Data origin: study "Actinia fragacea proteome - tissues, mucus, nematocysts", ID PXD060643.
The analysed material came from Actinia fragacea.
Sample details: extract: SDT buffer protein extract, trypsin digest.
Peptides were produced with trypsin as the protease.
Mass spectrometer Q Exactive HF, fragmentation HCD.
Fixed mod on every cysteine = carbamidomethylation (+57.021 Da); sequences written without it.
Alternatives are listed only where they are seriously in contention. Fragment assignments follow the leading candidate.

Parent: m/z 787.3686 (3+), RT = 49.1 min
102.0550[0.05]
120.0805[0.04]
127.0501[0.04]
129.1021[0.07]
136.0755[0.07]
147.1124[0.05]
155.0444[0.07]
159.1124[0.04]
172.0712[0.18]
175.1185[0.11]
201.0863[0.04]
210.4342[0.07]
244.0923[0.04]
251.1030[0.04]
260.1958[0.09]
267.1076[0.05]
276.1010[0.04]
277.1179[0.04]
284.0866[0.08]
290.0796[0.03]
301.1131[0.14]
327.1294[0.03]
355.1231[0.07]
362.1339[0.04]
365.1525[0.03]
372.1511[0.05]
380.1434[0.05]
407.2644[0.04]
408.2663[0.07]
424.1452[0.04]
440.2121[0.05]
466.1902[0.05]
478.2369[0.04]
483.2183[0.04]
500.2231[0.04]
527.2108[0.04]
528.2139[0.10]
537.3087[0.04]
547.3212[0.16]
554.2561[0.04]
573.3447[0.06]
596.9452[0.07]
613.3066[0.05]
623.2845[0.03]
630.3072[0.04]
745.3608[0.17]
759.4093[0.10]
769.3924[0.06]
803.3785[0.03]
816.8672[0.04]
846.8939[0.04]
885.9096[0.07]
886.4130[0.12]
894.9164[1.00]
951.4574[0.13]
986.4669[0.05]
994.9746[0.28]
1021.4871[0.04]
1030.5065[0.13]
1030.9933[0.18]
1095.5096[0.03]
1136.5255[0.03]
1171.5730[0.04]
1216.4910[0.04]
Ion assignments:
894.9164: y15^2+
994.9746: y17^2+
172.0712: b2
745.3608: y12^2+
301.1131: b3
951.4574: y16^2+
886.4130: y15-H2O^2+ 13C
175.1185: y1
759.4093: y6
284.0866: b3-NH3
155.0444: b2-NH3
885.9096: y15-H2O^2+
355.1231: b4-NH3
573.3447: y4
986.4669: y17-NH3^2+
102.0550: Imm-E
372.1511: b4
120.0805: Imm-F
201.0863: internal-EA
244.0923: internal-NE
630.3072: y10^2+
554.2561: b6-H2O
Possible identities:
- GNEASLPSDMVTHFDADEIRR	99%
Elemental formula: C98H154N30O36S | Monoisotopic mass: 2359.0863 Da | Matched intensity: 56% | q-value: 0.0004 | Neutral mass: 2359.084 Da | Residues whose order the peaks leave open: G1-N2, P7-D9, M10-V11, T12-D15, A16-D17, E18-R20